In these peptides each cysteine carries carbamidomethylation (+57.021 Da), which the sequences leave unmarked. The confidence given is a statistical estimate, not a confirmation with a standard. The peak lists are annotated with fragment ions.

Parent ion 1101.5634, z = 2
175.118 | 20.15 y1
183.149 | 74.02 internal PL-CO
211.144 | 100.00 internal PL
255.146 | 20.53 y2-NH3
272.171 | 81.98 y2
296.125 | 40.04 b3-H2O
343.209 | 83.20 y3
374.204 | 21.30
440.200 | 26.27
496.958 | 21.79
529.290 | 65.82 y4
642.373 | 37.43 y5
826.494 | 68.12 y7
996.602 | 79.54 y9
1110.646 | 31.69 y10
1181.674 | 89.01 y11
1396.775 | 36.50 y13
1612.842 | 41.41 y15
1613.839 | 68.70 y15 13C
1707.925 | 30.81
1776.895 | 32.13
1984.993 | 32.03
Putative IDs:
1. DTPLYTDNTANGIALLWAPR (prob. 99%)
Modified residues: none; Intensity explained: 85%; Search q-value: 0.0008; Species: Homo sapiens

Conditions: The sample analysed here came from Homo sapiens. Recorded for this sample: strain: Flp-In T-REx HEK293; material: cell lysate; genotype: stable expression of EGFP-CALCOCO1; treatment: bait: EGFP-CALCOCO1; extract: GFP immunoprecipitate. Enzymatic digestion was performed using trypsin. Acquisition: HCD on Q Exactive.